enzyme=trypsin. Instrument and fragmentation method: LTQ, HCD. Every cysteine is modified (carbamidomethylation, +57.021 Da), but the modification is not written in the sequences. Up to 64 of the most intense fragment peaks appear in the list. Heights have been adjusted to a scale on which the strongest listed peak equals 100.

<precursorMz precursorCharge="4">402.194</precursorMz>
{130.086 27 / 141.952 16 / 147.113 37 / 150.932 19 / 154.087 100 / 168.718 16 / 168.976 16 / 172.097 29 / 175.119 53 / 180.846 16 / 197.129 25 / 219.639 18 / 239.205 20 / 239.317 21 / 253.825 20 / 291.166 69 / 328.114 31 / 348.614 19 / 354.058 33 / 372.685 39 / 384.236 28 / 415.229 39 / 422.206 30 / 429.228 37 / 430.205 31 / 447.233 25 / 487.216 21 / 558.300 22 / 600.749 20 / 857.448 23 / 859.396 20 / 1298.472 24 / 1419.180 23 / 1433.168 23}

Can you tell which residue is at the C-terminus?
It is lysine (K).

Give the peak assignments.
147.113,y(1)
291.166,y(3)
422.206,y(4)
430.205,b(4)
558.300,b(5)
372.685,b(7)++
857.448,b(8)
429.228,b(8)++
487.216,b(14)+++
130.086,y(1)-NH3
328.114,internal-PDD

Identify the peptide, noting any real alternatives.
TRGDKGEIPDDMGSK
Posterior probability: 0.99
Other candidates: none in contention